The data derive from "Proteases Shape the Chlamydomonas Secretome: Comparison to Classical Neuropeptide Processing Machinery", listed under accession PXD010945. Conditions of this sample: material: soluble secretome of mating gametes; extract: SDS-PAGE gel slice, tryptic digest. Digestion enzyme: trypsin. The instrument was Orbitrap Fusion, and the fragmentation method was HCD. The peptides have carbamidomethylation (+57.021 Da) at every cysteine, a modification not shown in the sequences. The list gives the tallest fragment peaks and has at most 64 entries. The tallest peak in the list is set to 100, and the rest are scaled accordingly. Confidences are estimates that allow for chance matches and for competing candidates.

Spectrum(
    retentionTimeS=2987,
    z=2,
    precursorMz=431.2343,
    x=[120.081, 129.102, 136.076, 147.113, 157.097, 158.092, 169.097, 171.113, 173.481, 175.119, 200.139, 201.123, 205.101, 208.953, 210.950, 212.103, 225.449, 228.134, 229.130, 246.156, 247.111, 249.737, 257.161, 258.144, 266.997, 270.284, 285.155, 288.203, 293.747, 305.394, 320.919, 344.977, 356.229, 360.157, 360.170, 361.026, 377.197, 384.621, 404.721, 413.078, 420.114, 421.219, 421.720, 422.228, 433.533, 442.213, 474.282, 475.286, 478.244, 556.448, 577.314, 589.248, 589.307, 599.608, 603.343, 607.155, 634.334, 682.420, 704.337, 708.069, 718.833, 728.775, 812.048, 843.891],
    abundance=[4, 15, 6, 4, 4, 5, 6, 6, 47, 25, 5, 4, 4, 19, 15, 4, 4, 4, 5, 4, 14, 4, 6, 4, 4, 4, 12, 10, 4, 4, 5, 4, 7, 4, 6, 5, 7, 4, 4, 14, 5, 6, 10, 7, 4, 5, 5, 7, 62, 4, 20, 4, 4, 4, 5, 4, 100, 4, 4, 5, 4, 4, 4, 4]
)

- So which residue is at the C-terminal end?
  Arginine, i.e. R.

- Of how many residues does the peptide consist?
  A total of 9 residues.

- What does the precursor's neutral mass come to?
  Multiplying (m/z − 1.00728) by 2 gives a neutral mass of 860.454 Da.

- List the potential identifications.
  1. GGLGVTMAR (0.99)

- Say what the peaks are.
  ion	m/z
int GV-CO	129.102
int GV	157.097
y1-NH3	158.092
int GL	171.113
y1	175.119
a3	200.139
int VT	201.123
b3	228.134
y2-NH3	229.130
y2	246.156
a4	257.161
int GVT	258.144
b4	285.155
y3-NH3	360.170
y3	377.197
precursor-H2O 2+	422.228
y4	478.244
y5	577.314
y6	634.334

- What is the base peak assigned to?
  The peak at m/z 634.334 is assigned to y6, which represents the last 6 residues (GVTMAR), charge 1+.

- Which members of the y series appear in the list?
  y1, y2, y3, y4, y5 and y6.

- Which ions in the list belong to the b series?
  b3 and b4.

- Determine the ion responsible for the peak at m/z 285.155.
  Peak m/z 285.155 -> b4: the first 4 residues (GGLG), charge 1+.